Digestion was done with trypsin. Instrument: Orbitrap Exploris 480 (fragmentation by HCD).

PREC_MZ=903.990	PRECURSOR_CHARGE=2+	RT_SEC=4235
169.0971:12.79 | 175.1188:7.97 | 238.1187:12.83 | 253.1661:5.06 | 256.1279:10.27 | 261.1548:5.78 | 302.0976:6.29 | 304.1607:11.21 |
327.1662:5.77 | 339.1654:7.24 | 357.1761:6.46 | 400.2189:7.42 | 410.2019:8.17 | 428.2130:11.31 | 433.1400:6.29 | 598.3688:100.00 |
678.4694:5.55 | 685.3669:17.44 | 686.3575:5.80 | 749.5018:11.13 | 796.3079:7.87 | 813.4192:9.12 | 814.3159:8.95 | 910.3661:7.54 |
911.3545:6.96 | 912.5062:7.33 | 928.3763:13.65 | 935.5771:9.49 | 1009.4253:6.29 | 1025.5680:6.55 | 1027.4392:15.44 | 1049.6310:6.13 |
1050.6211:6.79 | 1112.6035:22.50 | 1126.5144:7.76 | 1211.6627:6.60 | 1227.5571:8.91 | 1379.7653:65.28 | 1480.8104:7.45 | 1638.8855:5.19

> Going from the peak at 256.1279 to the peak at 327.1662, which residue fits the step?
The interval measures 71.0383 and matches alanine (A), residue mass 71.0371.

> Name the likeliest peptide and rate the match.
APSATPAVSLVQPGASPTR
P(correct): 0.99

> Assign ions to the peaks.
b2: 169.0971
y1: 175.1188
b3-H2O: 238.1187
b3: 256.1279
b4: 327.1662
internal-PSAT: 357.1761
a5: 400.2189
b5-H2O: 410.2019
b5: 428.2130
y7: 685.3669
y8: 813.4192
y10: 1025.5680
y11: 1112.6035
y12: 1211.6627
y14: 1379.7653
y15: 1480.8104
y17: 1638.8855

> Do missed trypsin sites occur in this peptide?
No.

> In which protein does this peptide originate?
PhoH family protein (Rmet_1970, Q1LLX7), residues 75 to 93.

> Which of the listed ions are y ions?
y1, y7, y8, y10, y11, y12, y14, y15 and y17.